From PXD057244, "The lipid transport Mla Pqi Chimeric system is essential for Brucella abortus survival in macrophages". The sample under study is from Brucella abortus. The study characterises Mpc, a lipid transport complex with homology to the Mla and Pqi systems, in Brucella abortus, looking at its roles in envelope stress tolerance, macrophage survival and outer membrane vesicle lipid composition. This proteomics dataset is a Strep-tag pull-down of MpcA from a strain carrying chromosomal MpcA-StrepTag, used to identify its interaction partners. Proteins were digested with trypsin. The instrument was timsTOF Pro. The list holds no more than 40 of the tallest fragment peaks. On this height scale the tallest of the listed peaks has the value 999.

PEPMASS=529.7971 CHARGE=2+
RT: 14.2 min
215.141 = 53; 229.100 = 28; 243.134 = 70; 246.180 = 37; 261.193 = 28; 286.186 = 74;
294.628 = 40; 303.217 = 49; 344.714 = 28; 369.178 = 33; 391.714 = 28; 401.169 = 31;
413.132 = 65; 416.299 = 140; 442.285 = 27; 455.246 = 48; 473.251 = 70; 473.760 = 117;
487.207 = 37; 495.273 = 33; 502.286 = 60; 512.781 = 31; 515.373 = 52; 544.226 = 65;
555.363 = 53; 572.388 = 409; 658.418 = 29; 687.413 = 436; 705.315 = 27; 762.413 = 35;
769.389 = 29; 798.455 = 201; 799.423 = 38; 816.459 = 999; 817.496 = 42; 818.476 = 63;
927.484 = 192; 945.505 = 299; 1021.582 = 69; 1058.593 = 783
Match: LEEDGVIKR (0.99)
Mods: none | Calculated mass: 1057.5768 Da | Precursor error: +2.7 ppm | Bonds covered: 7 of 8 | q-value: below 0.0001 | Source protein: Transcriptional regulator, AsnC family (BruAb1_0880, Q57DN8) | Protein positions: 41-49 | Taxon: Brucella abortus
Annotation: 816.459 (y7) | 1058.593 (precursor) | 687.413 (y6) | 572.388 (y5) | 945.505 (y8) | 798.455 (y7-18) | 927.484 (y8-18) | 416.299 (y3) | 286.186 (y2-17) | 473.251 (y8^2+) | 243.134 (b2) | 544.226 (b5) | 215.141 (a2) | 555.363 (y5-17) | 515.373 (y4) | 303.217 (y2) | 799.423 (y7-17) | 487.207 (b4) | 401.169 (internal EDGV)